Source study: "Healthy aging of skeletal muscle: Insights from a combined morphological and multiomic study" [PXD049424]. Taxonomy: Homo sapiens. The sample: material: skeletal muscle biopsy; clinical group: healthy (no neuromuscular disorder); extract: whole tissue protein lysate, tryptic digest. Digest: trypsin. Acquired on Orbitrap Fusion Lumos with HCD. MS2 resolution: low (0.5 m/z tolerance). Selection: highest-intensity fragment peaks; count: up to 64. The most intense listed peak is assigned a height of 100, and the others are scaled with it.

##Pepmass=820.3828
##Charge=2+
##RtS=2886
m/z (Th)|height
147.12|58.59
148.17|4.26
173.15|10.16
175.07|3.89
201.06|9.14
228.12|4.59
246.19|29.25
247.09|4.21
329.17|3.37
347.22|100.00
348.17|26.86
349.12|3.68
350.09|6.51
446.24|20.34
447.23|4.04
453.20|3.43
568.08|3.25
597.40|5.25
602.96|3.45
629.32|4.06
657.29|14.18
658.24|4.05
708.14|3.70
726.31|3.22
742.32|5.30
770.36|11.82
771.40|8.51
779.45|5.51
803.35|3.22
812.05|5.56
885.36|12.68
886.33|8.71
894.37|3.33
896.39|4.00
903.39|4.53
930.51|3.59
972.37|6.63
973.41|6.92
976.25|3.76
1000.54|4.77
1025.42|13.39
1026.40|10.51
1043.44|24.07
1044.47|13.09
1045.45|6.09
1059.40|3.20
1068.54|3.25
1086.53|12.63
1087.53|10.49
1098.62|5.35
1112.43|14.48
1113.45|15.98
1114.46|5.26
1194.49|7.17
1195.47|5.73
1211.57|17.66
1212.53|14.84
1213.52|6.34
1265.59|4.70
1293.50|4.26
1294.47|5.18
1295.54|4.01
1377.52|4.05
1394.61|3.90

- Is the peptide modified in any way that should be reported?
  Yes. Modification entry: trioxidation on C11.

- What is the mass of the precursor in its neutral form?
  Neutral mass: 1638.751 Da; formula: (m/z − 1.00728) × 2.

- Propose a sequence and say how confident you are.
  {"FGISDHIDSAC(+47.98)VTVK": "90%"}

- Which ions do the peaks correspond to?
  m/z 347.22: y3
m/z 147.12: y1
m/z 246.19: y2
m/z 1043.44: b10
m/z 446.24: y4
m/z 657.29: b6
m/z 1025.42: b10-H2O
m/z 1044.47: b10+i
m/z 885.36: b8
m/z 770.36: b7
m/z 1026.40: b10-H2O+i
m/z 886.33: b8+i
m/z 1194.49: b11
m/z 972.37: b9
m/z 1195.47: b11+i
m/z 597.40: y5
m/z 1265.59: a12
m/z 228.12: y2-H2O
m/z 1293.50: b12
m/z 629.32: a6
m/z 658.24: b6+i
m/z 1377.52: b13-NH3
m/z 447.23: y4+i
m/z 1394.61: b13
m/z 329.17: y3-H2O

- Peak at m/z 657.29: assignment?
  m/z 657.29 represents b6, namely the first 6 residues (FGISDH), charge 1+.

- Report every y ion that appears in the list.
  y1, y2, y3, y4 and y5.

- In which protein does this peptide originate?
  Titin (TTN, Q8WZ42), residues 27577 to 27591.

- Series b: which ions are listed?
  b6, b7, b8, b9, b10, b11, b12 and b13.